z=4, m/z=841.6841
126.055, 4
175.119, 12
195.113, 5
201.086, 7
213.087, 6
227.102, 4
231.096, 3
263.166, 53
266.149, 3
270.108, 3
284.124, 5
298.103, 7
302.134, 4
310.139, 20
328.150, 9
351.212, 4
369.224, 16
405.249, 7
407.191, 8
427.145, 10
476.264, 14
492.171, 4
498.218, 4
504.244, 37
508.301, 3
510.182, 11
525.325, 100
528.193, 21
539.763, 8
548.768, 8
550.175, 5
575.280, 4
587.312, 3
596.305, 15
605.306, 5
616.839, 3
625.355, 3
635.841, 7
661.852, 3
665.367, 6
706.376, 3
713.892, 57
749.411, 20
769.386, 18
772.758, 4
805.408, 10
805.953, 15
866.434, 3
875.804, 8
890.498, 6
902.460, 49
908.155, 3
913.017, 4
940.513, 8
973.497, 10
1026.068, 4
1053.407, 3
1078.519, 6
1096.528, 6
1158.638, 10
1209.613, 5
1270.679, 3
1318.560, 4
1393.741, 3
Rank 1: QDAETPPPPDPPAPETLLAPPPLPSTPDPPRR
Confidence: 0.90
Alternatives: none found
Modifications: none; Precursor mass error: -2.2 ppm; Bonds covered: 13 of 31; Species: Homo sapiens; Neutral mass: 3362.707 Da; Residues whose order the peaks leave open: Q1-T5, P8-D10, P11-A13, P14-E15, T16-L17, P22-D28, P29-R31
Ions assigned:
175.119	y1+
195.113	internal-PP
201.086	internal-AE
213.087	internal-PD
227.102	internal-PE
231.096	internal-ET
263.166	y4++
266.149	internal-PPA
284.124	internal-AET-H2O
298.103	b3-NH3+
302.134	internal-AET
310.139	internal-PPD
328.150	internal-ETP
351.212	internal-PPR
405.249	internal-PPPL
407.191	internal-PPPD
427.145	b4-NH3+
476.264	y13+++
498.218	internal-PSTPD
504.244	internal-PPPPD
508.301	y4-NH3+
525.325	y4+
528.193	b5-NH3+
575.280	internal-PPDPPA
616.839	y11++
625.355	internal-PETLLA
665.367	y12++
713.892	y13++
749.411	y14++
772.758	y22+++
805.953	y15++
875.804	y25+++
908.155	y26+++
913.017	y17++
940.513	y27+++
1026.068	y19++
1158.638	y22++

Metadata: The specimen is from Homo sapiens. Cleavage enzyme: trypsin. MS/MS fragmentation: HCD.